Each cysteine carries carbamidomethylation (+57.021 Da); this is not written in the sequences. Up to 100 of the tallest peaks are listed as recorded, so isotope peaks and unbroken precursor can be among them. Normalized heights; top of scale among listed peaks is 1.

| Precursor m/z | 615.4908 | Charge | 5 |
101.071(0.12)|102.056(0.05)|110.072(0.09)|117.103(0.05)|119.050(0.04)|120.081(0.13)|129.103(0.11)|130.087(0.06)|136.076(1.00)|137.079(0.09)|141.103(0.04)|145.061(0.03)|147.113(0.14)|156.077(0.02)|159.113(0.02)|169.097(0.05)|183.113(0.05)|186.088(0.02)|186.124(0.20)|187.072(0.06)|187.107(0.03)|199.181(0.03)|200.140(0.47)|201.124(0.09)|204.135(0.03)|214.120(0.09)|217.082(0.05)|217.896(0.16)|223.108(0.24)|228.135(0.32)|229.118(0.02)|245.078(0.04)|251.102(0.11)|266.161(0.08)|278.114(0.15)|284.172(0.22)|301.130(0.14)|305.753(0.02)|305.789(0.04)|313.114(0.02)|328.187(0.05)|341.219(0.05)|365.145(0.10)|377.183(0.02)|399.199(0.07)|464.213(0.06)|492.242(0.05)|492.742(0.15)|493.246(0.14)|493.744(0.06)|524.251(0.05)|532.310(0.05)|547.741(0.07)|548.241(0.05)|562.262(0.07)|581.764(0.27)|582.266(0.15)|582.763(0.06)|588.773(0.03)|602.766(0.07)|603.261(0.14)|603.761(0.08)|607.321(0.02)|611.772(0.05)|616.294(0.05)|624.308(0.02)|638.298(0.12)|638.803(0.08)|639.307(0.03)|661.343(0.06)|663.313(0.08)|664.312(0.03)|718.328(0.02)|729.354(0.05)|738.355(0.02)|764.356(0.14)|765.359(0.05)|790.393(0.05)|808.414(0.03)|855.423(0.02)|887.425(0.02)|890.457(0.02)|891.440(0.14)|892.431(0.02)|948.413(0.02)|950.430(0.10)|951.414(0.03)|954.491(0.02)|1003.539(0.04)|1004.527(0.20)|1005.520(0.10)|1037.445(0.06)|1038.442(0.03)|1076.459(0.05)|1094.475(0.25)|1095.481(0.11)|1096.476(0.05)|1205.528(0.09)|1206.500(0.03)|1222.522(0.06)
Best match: YHM[+15.9949]KADSVVDLLSYNVQGSGETTYDHK [high, 99%]
PTMs: oxidation on M3
Elemental formula: C133H201N35O47S
Theoretical neutral mass: 3072.4135 Da
Error: +1.3 ppm
Bonds covered: 17 of 26
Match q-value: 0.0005
Protein's organism: Homo sapiens
Observed mass: 3072.418 Da
Order not shown by the fragments: Y1-H2, M3-V8, L12-S13, N15-V16, G20-E21
What each peak is: 101.071 Q immonium, 102.056 E immonium, 110.072 H immonium, 129.103 y1-H2O, 130.087 y1-NH3, 136.076 Y immonium, 137.079 Y immonium isotope, 145.061 internal-GS, 147.113 y1, 159.113 internal-SV-CO, 169.097 internal-SV-H2O, 183.113 internal-LS-H2O, 186.088 internal-QG, 186.124 internal-NV-CO, 187.072 internal-AD, 187.107 internal-SV, 200.140 internal-KA, 201.124 internal-LS, 214.120 internal-NV, 223.108 internal-SY-CO, 228.135 internal-VQ, 229.118 internal-DL, 251.102 internal-SY, 266.161 y2-H2O, 278.114 internal-YN, 284.172 y2, 301.130 b2, 328.187 internal-VDL, 365.145 internal-SYN, 377.183 internal-YNV, 399.199 y3, 464.213 internal-SYNV, 524.251 b9 2+, 547.741 y10 2+, 548.241 y10 2+ isotope, 562.262 y4, 581.764 b10 2+, 582.266 b10 2+ isotope, 582.763 b10 2+ 2nd isotope, 602.766 y11-H2O 2+, 603.261 y11-NH3 2+, 603.761 y11-NH3 2+ isotope, 611.772 y11 2+, 638.298 b11 2+, 638.803 b11 2+ isotope, 639.307 b11 2+ 2nd isotope, 663.313 y5, 664.312 y5 isotope, 718.328 y13 2+, 729.354 b13-H2O 2+, 738.355 b13 2+, 764.356 y6, 765.359 y6 isotope, 948.413 b8, 950.430 y8, 1037.445 y9, 1038.442 y9 isotope, 1076.459 y10-H2O, 1094.475 y10, 1095.481 y10 isotope, 1096.476 y10 2nd isotope, 1222.522 y11

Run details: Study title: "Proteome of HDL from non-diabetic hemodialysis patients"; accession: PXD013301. Organism of origin: Homo sapiens. Sample conditions: material: HDL from plasma; clinical group: healthy control (potential kidney donor). The proteins were cleaved with trypsin. Instrument: Q Exactive.